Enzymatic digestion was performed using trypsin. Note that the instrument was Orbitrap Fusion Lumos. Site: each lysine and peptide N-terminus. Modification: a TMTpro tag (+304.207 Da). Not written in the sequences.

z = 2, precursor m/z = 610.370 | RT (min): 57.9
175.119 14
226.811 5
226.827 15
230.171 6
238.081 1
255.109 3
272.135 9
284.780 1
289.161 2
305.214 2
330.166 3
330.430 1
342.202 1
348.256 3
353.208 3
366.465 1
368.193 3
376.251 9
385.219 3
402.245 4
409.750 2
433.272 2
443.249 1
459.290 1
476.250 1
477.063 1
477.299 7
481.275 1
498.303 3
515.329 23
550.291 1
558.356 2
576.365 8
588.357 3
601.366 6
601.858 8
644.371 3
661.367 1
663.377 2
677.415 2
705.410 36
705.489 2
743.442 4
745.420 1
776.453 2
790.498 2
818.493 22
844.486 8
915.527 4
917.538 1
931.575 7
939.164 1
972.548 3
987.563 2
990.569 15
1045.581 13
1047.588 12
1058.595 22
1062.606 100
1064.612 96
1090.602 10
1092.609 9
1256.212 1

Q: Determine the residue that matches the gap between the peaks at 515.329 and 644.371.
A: With a residue mass of 129.043, glutamate (E) matches the gap of 129.042.

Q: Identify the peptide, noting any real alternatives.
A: ATVELLNR, very strong, 99%

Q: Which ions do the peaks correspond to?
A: y1 175.119; y2-NH3 272.135; y2 289.161; intact tag 305.214; internal TVE 330.166; internal VEL 342.202; a1 348.256; b1 376.251; y3-NH3 385.219; y3 402.245; internal TVEL 443.249; b2-H2O 459.290; b2 477.299; y4-NH3 498.303; y4 515.329; b3-H2O 558.356; b3 576.365; precursor-H2O++ 601.366; precursor-NH3++ 601.858; y5 644.371; a4 677.415; b4 705.410; y6 743.442; a5 790.498; b5 818.493; y7 844.486; b6 931.575

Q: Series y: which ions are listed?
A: y1, y2, y3, y4, y5, y6 and y7.